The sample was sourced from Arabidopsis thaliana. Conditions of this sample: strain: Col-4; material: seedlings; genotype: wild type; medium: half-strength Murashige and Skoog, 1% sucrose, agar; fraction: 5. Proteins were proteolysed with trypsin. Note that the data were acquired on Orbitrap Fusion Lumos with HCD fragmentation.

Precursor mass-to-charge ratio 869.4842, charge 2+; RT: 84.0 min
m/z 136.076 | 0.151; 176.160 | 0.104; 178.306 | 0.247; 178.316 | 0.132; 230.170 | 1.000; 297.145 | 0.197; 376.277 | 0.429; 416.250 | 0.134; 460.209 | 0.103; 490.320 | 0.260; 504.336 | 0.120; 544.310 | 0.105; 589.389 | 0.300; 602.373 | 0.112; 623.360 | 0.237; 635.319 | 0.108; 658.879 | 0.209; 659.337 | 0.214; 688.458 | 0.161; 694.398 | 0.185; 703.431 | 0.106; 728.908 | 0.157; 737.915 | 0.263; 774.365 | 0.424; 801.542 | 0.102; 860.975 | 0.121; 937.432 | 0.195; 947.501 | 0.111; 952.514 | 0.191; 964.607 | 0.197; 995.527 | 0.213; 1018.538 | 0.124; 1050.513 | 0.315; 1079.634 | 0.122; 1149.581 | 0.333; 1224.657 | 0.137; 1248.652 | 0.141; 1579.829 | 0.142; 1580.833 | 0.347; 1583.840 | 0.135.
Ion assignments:
  136.08 immonium Y
  230.17 whole tag
  376.28 y(1)
  416.25 b(1)
  490.32 y(2)
  544.31 b(2)
  589.39 y(3)
  659.34 b(3)
  688.46 y(4)
  774.37 b(4)
  801.54 y(5)
  860.98 parent-NH3++
  937.43 b(5)
  964.61 y(6)
  1050.51 b(6)
  1079.63 y(7)
  1149.58 b(7)
  1248.65 b(8)
Possible peptides:
- [TMT6plex]-WQDDYLVVNK[TMT6plex] [0.99]
Precursor error: +2.0 ppm
Explained intensity: 56%
Backbone bonds with an ion: 9 of 9
Observed mass: 1736.954 Da